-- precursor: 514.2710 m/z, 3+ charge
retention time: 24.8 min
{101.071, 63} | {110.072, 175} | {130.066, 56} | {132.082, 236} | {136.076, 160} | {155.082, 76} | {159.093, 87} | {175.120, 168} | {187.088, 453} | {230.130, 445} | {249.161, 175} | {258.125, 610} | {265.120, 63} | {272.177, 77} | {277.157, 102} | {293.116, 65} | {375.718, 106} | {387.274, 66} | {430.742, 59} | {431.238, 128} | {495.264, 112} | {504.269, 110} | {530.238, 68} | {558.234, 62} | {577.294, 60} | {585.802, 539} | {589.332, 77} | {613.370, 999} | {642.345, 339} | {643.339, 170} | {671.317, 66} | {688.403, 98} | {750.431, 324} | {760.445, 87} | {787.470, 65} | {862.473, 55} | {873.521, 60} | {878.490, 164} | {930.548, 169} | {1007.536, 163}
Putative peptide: AWIYEQHPELVR [99%]
Molecular formula: C72H105N19O19
Monoisotopic mass: 1539.7834 Da
Explained intensity: 75%
Cleavages seen: 8 of 11
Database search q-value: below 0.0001
Neutral mass: 1539.791 Da
Assigned peaks: 613.370 y5; 258.125 b2; 585.802 y9^2; 230.130 a2; 642.345 y10^2; 750.431 y6; 110.072 imm. H; 249.161 internal IY-CO; 175.120 y1; 878.490 y7; 1007.536 y8; 136.076 imm. Y; 431.238 y7-NH3^2; 495.264 y8-H2O^2; 504.269 y8^2; 375.718 y6^2; 277.157 internal IY; 159.093 imm. W; 387.274 y3; 293.116 internal YE; 265.120 internal YE-CO; 101.071 imm. Q; 558.234 internal YEQH; 577.294 y9-NH3^2; 430.742 y7-H2O^2

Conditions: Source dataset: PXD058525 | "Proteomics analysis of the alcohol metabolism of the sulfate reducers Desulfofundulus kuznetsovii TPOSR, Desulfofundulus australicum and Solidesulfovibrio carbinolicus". Sample conditions: material: cells; genotype: wild type; treatment: electron donor: ethanol; dose: 20 mM; medium: sulfate basal medium with cobalt and vitamin B12; time: mid-exponential phase. The protein sample was treated with trypsin for digestion. The instrument in this experiment was Orbitrap Exploris 480; ions were fragmented by HCD.